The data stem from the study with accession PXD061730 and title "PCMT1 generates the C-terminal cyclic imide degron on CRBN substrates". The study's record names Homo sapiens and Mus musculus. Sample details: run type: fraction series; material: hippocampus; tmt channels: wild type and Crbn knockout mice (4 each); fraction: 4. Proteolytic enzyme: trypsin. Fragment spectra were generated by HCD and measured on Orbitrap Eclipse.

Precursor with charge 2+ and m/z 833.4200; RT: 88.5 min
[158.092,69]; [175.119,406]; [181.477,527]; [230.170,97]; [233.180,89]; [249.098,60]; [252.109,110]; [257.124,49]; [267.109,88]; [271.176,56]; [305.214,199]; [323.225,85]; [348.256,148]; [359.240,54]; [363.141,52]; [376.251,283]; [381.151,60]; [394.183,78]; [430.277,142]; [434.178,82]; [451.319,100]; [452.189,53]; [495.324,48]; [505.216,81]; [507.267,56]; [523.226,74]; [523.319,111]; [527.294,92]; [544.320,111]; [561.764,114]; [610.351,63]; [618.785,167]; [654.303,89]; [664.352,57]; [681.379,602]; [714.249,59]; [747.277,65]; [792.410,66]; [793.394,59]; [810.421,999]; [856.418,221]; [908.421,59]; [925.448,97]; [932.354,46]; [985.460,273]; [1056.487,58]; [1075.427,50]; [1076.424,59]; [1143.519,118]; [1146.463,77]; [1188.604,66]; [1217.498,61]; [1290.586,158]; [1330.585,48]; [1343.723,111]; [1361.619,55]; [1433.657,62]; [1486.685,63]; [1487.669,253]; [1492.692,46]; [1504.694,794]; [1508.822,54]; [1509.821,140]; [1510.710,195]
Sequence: (tmtpro)-AFSMDEHNAALR
Reliability: 99%
Monoisotopic mass: 1664.8265 Da
Precursor error: -0.6 ppm
Intensity explained: 62%
Bond coverage: 10 of 11
Peak annotations: y1-NH3 at 158.092, y1 at 175.119, internal EH-H2O at 249.098, internal HN at 252.109, internal NAA at 257.124, internal EH at 267.109, y2-NH3 at 271.176, intact tag at 305.214, a1 at 348.256, y3 at 359.240, internal EHN-H2O at 363.141, b1 at 376.251, internal EHN at 381.151, internal HNAA at 394.183, y4 at 430.277, internal EHNA at 452.189, a2 at 495.324, b2 at 523.319, y5-NH3 at 527.294, y5 at 544.320, b7^2 at 561.764, b3 at 610.351, b8^2 at 618.785, b9^2 at 654.303, y6-NH3 at 664.352, y6 at 681.379, y7-H2O at 792.410, y7-NH3 at 793.394, y7 at 810.421, b5 at 856.418, y8-NH3 at 908.421, y8 at 925.448, b6 at 985.460, y9 at 1056.487, y10 at 1143.519, y11 at 1290.586, b10-NH3 at 1361.619